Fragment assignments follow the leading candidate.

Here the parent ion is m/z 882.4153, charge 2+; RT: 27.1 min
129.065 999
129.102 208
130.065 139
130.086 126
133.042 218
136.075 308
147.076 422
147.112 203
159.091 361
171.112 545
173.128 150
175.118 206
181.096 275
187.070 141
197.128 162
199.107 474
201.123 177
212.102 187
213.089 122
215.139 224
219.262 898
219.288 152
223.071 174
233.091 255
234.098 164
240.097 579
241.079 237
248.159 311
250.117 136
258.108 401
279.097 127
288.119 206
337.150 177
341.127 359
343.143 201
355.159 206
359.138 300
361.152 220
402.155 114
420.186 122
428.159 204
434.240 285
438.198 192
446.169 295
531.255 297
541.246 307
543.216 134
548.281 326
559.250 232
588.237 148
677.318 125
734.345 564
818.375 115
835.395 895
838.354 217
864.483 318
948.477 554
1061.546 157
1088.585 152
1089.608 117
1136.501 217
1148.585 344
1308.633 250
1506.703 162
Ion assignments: 147.112 y1 +K, 248.159 y2 +T, 434.240 y3 +W, 548.281 y4 +N, 677.318 y5 +E, 734.345 y6 +G, 835.395 y7 +T, 948.477 y8 +I, 1061.546 y9 +L, 1148.585 y10 +S, 1308.633 y11 +C(cam), 1506.703 y13 +PT, 258.108 b2 +EQ, 355.159 b3 +P, 129.102 y1-18, 130.086 y1-17, 531.255 y4-17, 818.375 y7-17, 240.097 b2-18, 241.079 b2-17, 337.150 b3-18, 438.198 b4-18, 288.119 int TGE, 341.127 int PTC(cam)-18, 343.143 int C(cam)SL-18, 359.138 int PTC(cam), 361.152 int C(cam)SL, 446.169 int PTC(cam)S, 559.250 int PTC(cam)SL, 133.042 imm C(cam), 159.091 imm W
Assignment: EQPTC(cam)SLITGENWTK
Posterior probability: 0.99
Mods: carbamidomethylation on C5 | Elemental formula: C75H118N20O27S | Calculated mass: 1762.8196 Da | Bond coverage: 13 of 14 | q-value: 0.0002 | From protein: Phosphatidyl-N-methylethanolamine N-methyltransferase (OPI3, P05375) | Species: Saccharomyces cerevisiae | Neutral mass: 1762.816 Da

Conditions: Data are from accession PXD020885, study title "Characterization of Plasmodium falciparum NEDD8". Taxon: Saccharomyces cerevisiae. Recorded for this sample: strain: BY4741; material: anti-HA immunoprecipitate of cell lysate; genotype: rub1 deletion expressing HA-tagged P. falciparum NEDD8; treatment: anti-HA immunoprecipitation; medium: YPD; extract: in-gel tryptic digest. Digestion enzyme: trypsin. The measurements used Q Exactive HF as the mass spectrometer and HCD for fragmentation.